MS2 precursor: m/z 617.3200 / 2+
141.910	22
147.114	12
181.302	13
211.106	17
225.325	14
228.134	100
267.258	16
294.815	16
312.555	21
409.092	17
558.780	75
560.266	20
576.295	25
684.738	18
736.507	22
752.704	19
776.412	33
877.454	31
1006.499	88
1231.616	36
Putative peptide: VQETTVTEGAAK - fairly confident
Formula: C51H88N14O21
Monoisotopic mass: 1232.6248 Da
Precursor mass error: +0.5 ppm
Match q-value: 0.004
Species: Homo sapiens
Cleavage: one end was not made by the enzyme
Peak annotations: y1 (147.114), y6 (576.295), y8 (776.412), y9 (877.454), y10 (1006.499), b2 (228.134), y11-18^2 (558.780), b2-17 (211.106)

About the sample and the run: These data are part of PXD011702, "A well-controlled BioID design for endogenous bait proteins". Species of origin: Homo sapiens. Sample details: strain: HCT116; material: cells; treatment: doxorubicin and biotin; dose: doxorubicin 1 µM; biotin 50 µM; time: 24 h; medium: McCoy's 5A with dialyzed FBS; extract: streptavidin enrichment of biotinylated proteins. Enzymatic digestion was performed using trypsin. Mass spectrometer used: Q Exactive. Fragments with a clear isotope pattern were recalculated as singly charged ions.